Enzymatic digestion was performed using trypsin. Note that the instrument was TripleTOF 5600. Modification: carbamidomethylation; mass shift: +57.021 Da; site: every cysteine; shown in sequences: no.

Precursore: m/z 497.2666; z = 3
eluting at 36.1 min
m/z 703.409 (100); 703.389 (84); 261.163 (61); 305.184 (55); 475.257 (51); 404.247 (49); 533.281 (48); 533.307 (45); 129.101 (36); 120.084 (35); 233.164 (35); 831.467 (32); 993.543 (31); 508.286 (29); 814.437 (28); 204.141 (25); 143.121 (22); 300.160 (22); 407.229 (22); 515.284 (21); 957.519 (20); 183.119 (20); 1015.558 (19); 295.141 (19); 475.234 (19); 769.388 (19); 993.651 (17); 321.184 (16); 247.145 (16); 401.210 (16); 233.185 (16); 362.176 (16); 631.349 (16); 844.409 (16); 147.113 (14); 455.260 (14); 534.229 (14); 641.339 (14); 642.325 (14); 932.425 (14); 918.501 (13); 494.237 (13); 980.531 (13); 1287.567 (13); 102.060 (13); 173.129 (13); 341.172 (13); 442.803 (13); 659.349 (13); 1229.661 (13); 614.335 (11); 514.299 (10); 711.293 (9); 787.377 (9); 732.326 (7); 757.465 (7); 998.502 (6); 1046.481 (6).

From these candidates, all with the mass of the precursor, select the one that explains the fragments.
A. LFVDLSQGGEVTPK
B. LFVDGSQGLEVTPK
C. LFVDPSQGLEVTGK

C

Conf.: very strong
Ions assigned:
* 120.084 = immonium F
* 147.113 = y1
* 233.164 = a2
* 247.145 = internal FV
* 261.163 = b2
* 300.160 = internal GLE
* 305.184 = y3
* 362.176 = internal FVD
* 404.247 = y4
* 407.229 = y8-H2O++
* 475.257 = b4
* 508.286 = y10++
* 515.284 = y5-H2O
* 533.307 = y5
* 631.349 = a6
* 641.339 = b6-H2O
* 659.349 = b6
* 703.389 = y7
* 769.388 = b7-H2O
* 814.437 = y8-NH3
* 831.467 = y8
* 844.409 = b8
* 918.501 = y9
* 957.519 = b9
* 998.502 = y10-NH3
* 1015.558 = y10
* 1229.661 = y12